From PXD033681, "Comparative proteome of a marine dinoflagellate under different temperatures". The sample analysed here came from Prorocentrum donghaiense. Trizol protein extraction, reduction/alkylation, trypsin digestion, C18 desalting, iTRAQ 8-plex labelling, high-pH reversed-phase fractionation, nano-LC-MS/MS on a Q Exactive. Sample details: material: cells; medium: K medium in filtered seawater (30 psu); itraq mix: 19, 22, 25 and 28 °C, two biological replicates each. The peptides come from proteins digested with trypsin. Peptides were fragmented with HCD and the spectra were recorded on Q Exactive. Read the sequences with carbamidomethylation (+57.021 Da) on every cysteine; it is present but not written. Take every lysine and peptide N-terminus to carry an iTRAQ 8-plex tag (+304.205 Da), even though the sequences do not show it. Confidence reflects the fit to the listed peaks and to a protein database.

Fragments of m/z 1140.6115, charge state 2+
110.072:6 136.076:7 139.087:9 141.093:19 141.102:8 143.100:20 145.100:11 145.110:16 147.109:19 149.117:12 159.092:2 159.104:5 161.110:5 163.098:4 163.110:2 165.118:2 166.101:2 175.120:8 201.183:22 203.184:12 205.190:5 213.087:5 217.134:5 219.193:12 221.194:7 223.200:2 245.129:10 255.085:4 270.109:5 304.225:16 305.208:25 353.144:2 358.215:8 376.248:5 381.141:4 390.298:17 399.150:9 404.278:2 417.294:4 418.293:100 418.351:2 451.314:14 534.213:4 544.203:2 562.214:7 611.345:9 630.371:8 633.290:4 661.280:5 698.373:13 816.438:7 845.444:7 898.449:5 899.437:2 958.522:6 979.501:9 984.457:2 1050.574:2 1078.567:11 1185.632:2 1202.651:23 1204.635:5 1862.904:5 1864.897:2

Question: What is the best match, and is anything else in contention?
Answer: LPDGEYVPFLFSCK (99%)

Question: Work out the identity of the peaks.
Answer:
- imm(Y), 136.076
- internal PDG, 270.109
- tag ion, 305.208
- a1, 390.298
- internal PDGE, 399.150
- b1, 418.293
- y1, 451.314
- internal PDGEY, 562.214
- y2, 611.345
- b3, 630.371
- internal PDGEYV, 661.280
- y3, 698.373
- b5, 816.438
- y4, 845.444
- y5, 958.522
- b6, 979.501
- a7, 1050.574
- b7, 1078.567
- y7-NH3, 1185.632
- y7, 1202.651
- y13, 1862.904